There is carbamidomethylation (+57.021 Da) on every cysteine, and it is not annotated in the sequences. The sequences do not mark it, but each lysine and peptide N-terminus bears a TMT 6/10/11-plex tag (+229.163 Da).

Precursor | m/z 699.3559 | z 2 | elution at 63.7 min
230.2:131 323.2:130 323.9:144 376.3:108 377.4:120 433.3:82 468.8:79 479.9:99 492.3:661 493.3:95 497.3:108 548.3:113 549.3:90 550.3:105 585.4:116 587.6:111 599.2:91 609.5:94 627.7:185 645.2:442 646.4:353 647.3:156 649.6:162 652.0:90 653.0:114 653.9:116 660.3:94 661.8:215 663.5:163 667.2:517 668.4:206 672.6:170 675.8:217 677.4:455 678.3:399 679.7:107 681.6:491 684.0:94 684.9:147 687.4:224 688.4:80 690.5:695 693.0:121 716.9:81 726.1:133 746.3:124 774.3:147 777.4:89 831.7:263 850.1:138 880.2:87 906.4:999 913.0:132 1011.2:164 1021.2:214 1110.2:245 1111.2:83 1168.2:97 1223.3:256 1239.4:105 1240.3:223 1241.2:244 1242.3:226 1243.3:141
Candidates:
* FDCGSGTGVLR (99%)
Modified residues: only the fixed ones
Molecular formula: C56[13C]4H97N16[15N]O19S
Precursor error: +0.0 ppm
Matched intensity: 29%
Bond coverage: 6 of 10
Source protein: Pikachurin (EGFLAM, Q63HQ2)
Protein positions: 675-685
Taxon: Homo sapiens
Stretches of unproven order: G4-G8
Assigned peaks:
906.4 → y9
690.5 → parent-18^2
492.3 → b2
1223.3 → b10
1110.2 → b9
1021.2 → y10
1011.2 → b8
746.3 → y8
493.3 → b2 13C
652.0 → b3
1111.2 → b9 13C

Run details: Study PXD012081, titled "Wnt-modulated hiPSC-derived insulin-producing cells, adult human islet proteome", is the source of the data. Source organism: Homo sapiens. The sample: run type: fraction series; material: hiPSC-derived pancreatic endocrine cells and adult pancreatic islets (mixed in TMT pool); extract: basic pH reversed-phase peptide fraction. Digestion of the proteins employed trypsin. Recorded with CID fragmentation (instrument: Orbitrap Fusion). The fragment scans are low resolution (about ±0.5 m/z).